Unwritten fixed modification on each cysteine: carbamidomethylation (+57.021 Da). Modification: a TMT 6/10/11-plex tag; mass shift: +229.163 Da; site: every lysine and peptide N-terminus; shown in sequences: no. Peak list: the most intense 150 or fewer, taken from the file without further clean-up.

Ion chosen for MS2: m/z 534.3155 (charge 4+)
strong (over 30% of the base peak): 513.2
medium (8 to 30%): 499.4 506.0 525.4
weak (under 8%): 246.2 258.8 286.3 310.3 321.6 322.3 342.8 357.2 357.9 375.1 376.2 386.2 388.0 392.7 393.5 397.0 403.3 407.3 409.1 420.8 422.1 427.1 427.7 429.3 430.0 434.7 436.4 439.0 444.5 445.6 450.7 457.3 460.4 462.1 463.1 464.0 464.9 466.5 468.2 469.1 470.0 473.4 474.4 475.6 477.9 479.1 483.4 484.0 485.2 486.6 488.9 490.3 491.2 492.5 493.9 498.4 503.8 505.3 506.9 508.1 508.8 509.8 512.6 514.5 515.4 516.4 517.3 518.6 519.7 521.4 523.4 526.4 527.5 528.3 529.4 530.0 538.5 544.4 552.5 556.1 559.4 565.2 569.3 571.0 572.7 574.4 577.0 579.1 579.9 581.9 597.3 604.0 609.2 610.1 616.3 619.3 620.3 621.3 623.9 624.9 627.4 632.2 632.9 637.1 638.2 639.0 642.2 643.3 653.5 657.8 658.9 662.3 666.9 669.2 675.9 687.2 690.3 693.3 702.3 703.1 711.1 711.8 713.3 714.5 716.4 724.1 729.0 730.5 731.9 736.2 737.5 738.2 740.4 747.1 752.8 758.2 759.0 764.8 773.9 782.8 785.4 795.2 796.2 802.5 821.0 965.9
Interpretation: QAAAAAASTSVKPIFSR
Confidence: probable, 90%
Alternatives: none
Molecular formula: C89[13C]8H162N24[15N]2O27 | Error: +0.8 ppm | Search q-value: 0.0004 | Organism: Mus musculus | Observed mass: 2133.233 Da
Assignments:
y(5): 619.3
b(10)-H2O^2: 521.4
y(8)^2: 581.9
y(10)^2: 675.9
y(5) 13C: 620.3

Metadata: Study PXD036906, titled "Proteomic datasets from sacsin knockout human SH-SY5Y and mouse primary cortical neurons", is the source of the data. The sample is from Mus musculus. Proteins were digested with trypsin. Note that fragmentation was by CID. Expect fragment mass errors of up to 0.5 m/z.